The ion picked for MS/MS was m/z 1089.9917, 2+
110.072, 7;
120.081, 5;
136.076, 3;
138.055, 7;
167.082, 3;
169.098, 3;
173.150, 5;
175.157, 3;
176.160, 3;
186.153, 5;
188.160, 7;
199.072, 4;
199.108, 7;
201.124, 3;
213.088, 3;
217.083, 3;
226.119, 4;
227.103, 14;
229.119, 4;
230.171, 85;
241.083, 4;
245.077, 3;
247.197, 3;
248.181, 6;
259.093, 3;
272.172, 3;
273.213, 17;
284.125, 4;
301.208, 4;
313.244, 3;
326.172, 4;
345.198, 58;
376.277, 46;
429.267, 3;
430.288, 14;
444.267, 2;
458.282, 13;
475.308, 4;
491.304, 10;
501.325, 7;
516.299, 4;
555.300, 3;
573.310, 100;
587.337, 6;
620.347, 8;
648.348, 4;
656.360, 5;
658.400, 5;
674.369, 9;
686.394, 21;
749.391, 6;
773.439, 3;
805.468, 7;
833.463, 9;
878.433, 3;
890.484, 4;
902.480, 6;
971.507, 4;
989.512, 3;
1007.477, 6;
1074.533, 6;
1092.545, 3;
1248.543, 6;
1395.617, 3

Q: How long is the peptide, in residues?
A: Residue count: 14.

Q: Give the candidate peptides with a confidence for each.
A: [TMT6plex]-DIDLFGS[Phospho]DEEEEDK[TMT6plex], 99%

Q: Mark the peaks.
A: 573.31 b3; 230.17 tag ion; 345.20 b1; 376.28 y1; 686.39 b4; 430.29 a2; 458.28 b2; 491.30 y2; 833.46 b5; 620.35 y3; 805.47 a5; 1074.53 b8-H3PO4; 1007.48 y6; 1248.54 y9-H3PO4; 749.39 y4; 658.40 a4; 120.08 imm F; 241.08 int EE-H2O; 229.12 int ID; 890.48 b6; 878.43 y5; 1395.62 y10-H3PO4; 555.30 b3-H2O; 259.09 int EE; 217.08 int DE-CO; 245.08 int DE; 201.12 int ID-CO

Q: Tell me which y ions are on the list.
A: y1, y2, y3, y4, y5 and y6.

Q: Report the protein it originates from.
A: Elongation factor 1-delta (Eef1d, P57776), residues 156 to 169.

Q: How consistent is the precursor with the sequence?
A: With a calculated m/z of 1089.9902, the error comes to +1.4 ppm.